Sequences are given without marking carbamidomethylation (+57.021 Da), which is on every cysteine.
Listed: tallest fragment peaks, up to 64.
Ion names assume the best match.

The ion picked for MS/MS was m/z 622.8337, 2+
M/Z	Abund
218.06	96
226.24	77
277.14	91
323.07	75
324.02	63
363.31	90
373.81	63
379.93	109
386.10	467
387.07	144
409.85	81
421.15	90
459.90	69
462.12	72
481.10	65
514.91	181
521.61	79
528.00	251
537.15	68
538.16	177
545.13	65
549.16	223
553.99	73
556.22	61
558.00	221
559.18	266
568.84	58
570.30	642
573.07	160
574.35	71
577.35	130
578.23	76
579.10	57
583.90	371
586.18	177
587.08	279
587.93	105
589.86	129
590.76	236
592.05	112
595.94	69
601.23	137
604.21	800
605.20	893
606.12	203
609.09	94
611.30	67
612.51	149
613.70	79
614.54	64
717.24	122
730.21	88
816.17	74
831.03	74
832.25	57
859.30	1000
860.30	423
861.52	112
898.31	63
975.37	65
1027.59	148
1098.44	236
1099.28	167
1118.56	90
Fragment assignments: [(218.06, "y2"), (386.10, "y4"), (717.24, "y7"), (816.17, "y8"), (528.00, "b5"), (730.21, "b7"), (859.30, "b8"), (1027.59, "b10"), (1098.44, "b11"), (611.30, "b6-H2O"), (387.07, "y4 isotope"), (860.30, "b8 isotope"), (1099.28, "b11 isotope")]
Assignment: RNSAVTTEPAAK [confident]
Modified residues: none
Calculated mass: 1243.6521 Da
Intensity explained: 29%
Backbone bonds with an ion: 6 of 11
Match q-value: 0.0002
Neutral mass: 1243.653 Da
Order taken from the database: R1-A4, P9-A10

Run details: The digestion used trypsin. The experiment used CID for fragmentation. Fragment masses are of low resolution, good to about 0.5 m/z.